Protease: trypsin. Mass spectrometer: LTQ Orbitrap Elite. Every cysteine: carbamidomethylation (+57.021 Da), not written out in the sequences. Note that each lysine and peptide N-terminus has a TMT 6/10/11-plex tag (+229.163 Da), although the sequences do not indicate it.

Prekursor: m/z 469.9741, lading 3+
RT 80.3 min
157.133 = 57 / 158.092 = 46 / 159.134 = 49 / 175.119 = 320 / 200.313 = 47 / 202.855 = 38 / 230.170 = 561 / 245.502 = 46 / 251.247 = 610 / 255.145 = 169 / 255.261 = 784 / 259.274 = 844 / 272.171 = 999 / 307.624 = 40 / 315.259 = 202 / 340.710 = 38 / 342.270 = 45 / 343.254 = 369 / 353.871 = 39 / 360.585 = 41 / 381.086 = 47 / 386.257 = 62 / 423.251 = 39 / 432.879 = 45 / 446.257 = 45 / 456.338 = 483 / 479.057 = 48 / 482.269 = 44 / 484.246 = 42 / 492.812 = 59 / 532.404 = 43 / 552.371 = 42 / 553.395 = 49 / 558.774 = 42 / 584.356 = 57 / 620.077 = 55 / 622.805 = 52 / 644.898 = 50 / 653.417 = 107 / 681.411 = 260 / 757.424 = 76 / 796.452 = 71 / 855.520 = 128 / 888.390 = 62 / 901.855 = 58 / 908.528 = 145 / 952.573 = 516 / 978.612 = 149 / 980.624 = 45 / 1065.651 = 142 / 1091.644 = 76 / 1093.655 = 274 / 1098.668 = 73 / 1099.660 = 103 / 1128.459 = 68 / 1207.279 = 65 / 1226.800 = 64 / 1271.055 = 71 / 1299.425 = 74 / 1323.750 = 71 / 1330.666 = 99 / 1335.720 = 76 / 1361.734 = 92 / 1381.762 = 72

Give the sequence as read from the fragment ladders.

Precursor neutral mass is 1406.900 Da (m/z 469.9741, charge state 3+).

y ladder, read from the C-terminal end, beginning with water plus a proton (19.018):
y1 175.119: +156.101 = R
y2 272.171: +97.052 = P
y? 855.520: +583.349 = residues not identified by this step
y? 952.573: +97.053 = P
y? 1065.651: +113.078 = L/I
From the end of the y ladder to the whole peptide (MH+): 342.26 = L/I with the terminal +229.16

The b series is read from the N-terminus and starts from a proton (1.007):
b1 343.254: +342.247 = L/I with the terminal +229.16
b2 456.338: +113.084 = L/I
b3 553.395: +97.057 = P

Result: LLP[gap 583.349]PR, incomplete where a mass is shown. L = Leu or Ile.

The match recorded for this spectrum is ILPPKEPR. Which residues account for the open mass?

The gap of 583.349 is PK[TMT6plex]E, calculated 583.353.
Its calculated mass is 1406.902 Da, and the precursor gives 1406.900.

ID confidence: 0.98
What each peak is: 158.092 -> y1-NH3, 175.119 -> y1, 230.170 -> intact tag, 255.145 -> y2-NH3, 272.171 -> y2, 315.259 -> a1, 343.254 -> b1, 456.338 -> b2, 552.371 -> internal PPK, 553.395 -> b3, 584.356 -> internal PKE, 681.411 -> internal PPKE, 855.520 -> y5, 952.573 -> y6, 1065.651 -> y7